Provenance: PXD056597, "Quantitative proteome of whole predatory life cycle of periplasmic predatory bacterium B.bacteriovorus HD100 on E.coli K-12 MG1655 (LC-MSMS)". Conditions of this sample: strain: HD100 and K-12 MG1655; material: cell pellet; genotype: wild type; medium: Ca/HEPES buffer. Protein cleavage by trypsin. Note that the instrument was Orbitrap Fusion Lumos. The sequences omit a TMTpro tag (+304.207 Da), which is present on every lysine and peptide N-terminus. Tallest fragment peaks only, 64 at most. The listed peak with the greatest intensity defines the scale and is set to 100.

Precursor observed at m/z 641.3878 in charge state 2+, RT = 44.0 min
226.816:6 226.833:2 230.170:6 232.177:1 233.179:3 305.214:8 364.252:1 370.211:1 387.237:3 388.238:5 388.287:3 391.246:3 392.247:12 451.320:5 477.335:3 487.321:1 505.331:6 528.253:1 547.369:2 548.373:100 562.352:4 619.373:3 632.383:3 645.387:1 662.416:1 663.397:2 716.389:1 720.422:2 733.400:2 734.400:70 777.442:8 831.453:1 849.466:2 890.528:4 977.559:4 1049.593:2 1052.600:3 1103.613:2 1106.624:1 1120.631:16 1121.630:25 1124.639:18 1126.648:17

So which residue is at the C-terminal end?
Lysine, i.e. K.

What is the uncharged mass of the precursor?
M = (m/z − 1.00728) × 2 = 1280.761 Da.

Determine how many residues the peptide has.
Number of residues: 7.

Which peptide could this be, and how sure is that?
#1 SLGGDPK (confident)

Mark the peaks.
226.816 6 n/a
226.833 2 n/a
230.170 6 n/a
232.177 1 n/a
233.179 3 n/a
305.214 8 whole tag
364.252 1 a1
370.211 1 n/a
387.237 3 n/a
388.238 5 n/a
388.287 3 n/a
391.246 3 n/a
392.247 12 b1
451.320 5 y1
477.335 3 a2
487.321 1 b2-H2O
505.331 6 b2
528.253 1 n/a
547.369 2 n/a
548.373 100 y2
562.352 4 b3
619.373 3 b4
632.383 3 precursor-H2O 2+
645.387 1 y3-H2O
662.416 1 n/a
663.397 2 y3
716.389 1 b5-H2O
720.422 2 y4
733.400 2 n/a
734.400 70 b5
777.442 8 y5
831.453 1 b6
849.466 2 n/a
890.528 4 y6
977.559 4 n/a
1049.593 2 n/a
1052.600 3 n/a
1103.613 2 n/a
1106.624 1 n/a
1120.631 16 n/a
1121.630 25 n/a
1124.639 18 n/a
1126.648 17 n/a

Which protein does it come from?
Aconitate hydratase (acnA, Q6MIH9), residues 108 to 114.

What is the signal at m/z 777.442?
Ion: y5. m/z: 777.442. Corresponds to the last 5 residues (GGDPK), charge 1+.

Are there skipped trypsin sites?
Missed cleavages: none.